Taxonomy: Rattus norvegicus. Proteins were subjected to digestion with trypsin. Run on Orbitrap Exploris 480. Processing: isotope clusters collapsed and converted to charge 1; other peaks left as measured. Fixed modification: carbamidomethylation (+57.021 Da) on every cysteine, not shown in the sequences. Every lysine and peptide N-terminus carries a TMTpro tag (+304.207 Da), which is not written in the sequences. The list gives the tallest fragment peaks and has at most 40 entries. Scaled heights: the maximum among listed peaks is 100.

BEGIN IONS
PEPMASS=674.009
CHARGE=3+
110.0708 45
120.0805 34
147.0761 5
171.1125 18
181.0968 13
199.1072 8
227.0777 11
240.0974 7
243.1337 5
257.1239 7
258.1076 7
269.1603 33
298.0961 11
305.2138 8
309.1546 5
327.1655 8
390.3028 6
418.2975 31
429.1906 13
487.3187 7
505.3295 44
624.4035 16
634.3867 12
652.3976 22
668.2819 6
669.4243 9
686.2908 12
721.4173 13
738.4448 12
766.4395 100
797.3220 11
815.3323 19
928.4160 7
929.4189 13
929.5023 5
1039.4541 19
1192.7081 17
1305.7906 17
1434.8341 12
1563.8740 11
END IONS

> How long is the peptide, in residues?
It has 14 residues.

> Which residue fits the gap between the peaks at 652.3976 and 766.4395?
They sit 114.0419 apart, and that matches asparagine (N) (residue mass 114.0429).

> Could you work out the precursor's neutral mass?
2019.005 Da, where the mass equals 3 times (m/z − 1.00728).

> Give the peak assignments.
b4 at 766.4395 | immonium H at 110.0708 | b2 at 505.3295 | immonium F at 120.0805 | y2 at 269.1603 | b1 at 418.2975 | b3 at 652.3976 | y8-17 at 1039.4541 | y6 at 815.3323 | int(PT-28) at 171.1125 | a3 at 624.4035 | y3 at 429.1906 | int(PT-18) at 181.0968 | y5 at 686.2908 | b3-18 at 634.3867 | a4 at 738.4448 | int(CH) at 298.0961 | y6-18 at 797.3220 | intact tag at 305.2138 | int(PT) at 199.1072 | int(PTQ) at 327.1655 | b2-18 at 487.3187 | int(EQ) at 258.1076 | int(EQ-18) at 240.0974 | y7 at 928.4160 | a1 at 390.3028 | y5-18 at 668.2819 | int(PTQ-18) at 309.1546 | int(LE) at 243.1337

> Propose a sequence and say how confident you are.
LSFNPTQLEEQCHI, probability 99%

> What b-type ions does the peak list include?
b1, b2, b3 and b4.

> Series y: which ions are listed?
y2, y3, y5, y6 and y7.

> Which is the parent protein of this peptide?
Beta-lactoglobulin (LGB, P02754, Bos taurus), residues 165 to 178.

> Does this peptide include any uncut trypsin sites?
Missed sites: 0.